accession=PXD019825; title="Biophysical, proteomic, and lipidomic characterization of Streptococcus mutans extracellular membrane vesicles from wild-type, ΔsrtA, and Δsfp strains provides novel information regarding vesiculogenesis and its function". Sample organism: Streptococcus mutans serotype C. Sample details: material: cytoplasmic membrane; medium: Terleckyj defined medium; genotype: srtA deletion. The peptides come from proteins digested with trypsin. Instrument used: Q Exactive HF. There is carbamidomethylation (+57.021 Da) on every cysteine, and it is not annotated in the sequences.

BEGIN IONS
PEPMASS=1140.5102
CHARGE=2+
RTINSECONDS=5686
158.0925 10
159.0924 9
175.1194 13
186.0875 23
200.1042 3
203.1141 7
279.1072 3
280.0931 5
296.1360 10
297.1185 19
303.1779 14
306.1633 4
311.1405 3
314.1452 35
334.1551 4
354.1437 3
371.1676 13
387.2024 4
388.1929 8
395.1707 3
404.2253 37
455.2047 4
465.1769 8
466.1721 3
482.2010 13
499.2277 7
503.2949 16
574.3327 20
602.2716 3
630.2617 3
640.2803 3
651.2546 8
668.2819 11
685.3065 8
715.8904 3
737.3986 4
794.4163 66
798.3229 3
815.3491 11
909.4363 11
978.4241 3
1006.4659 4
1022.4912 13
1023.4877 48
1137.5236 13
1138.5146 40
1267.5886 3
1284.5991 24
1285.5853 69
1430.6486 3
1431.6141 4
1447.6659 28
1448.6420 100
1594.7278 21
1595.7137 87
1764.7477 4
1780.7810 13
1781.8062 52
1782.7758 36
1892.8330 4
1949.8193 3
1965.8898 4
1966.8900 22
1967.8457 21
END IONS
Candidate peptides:
1. NAQGQWFYFDNN(+0.98)GYAVTGAR: secure
Modified residues: deamidation on N12
Elemental formula: C103H138N28O32
Bonds covered: 17 of 19
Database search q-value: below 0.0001
Species: Streptococcus mutans
Neutral mass: 2279.006 Da
Order taken from the database: N1-A2, G18-A19
Matched peaks: 158.0925 a2, 159.0924 imm W, 175.1194 y1, 186.0875 b2, 200.1042 internal AQ, 296.1360 b3-18, 297.1185 b3-17, 303.1779 y3, 306.1633 internal WF-28, 311.1405 internal FY, 314.1452 b3, 334.1551 internal WF, 354.1437 b4-17, 371.1676 b4, 387.2024 y4-17, 404.2253 y4, 482.2010 b5-17, 499.2277 b5, 503.2949 y5, 574.3327 y6, 668.2819 b6-17, 685.3065 b6, 737.3986 y7, 794.4163 y8, 815.3491 b7-17, 909.4363 y9, 1006.4659 y10-17, 1023.4877 y10, 1138.5146 y11, 1285.5853 y12, 1430.6486 y13-18, 1431.6141 y13-17, 1448.6420 y13, 1595.7137 y14, 1781.8062 y15, 1892.8330 y16-17, 1966.8900 y17